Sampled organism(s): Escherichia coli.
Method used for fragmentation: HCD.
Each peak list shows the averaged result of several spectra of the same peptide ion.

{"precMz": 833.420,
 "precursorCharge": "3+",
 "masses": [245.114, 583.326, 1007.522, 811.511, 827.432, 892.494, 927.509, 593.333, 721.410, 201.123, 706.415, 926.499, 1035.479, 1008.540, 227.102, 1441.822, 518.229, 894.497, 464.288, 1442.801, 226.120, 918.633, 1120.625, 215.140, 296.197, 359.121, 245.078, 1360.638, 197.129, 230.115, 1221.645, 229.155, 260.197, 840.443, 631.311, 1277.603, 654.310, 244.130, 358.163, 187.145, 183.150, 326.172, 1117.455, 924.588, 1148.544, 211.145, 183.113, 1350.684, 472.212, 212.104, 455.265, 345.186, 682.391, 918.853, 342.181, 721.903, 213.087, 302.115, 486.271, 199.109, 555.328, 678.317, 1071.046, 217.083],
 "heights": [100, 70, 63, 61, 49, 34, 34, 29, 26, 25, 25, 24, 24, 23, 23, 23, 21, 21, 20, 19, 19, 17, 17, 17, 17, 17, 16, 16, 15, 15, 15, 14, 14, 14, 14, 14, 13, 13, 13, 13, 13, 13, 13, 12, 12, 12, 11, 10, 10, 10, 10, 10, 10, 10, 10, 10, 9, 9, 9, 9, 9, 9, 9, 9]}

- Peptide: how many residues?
  21 residues in total.

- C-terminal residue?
  Lysine, written K.

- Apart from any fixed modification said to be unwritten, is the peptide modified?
  No, there is none to report.

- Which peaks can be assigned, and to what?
  1007.52 y8+
827.43 prec-H2O+++
892.49 y7+
593.33 y5+
201.12 a2+
706.42 y6+
1035.48 b9+
1008.54 y8+ isotope
518.23 b9++
464.29 y4+
1120.63 y9+
1360.64 b12-H2O+
1221.65 y10+
260.20 y2+
1277.60 b11+
358.16 b3+
1148.54 b10+
1350.68 y11+
678.32 int PTNHLD
1071.05 y18++

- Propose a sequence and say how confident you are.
  LDEPTNHLDIETIDWLEGFLK - 99%

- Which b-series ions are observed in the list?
  b3, b9, b10 and b11.

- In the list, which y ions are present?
  y2, y4, y5, y6, y7, y8, y9, y10, y11 and y18.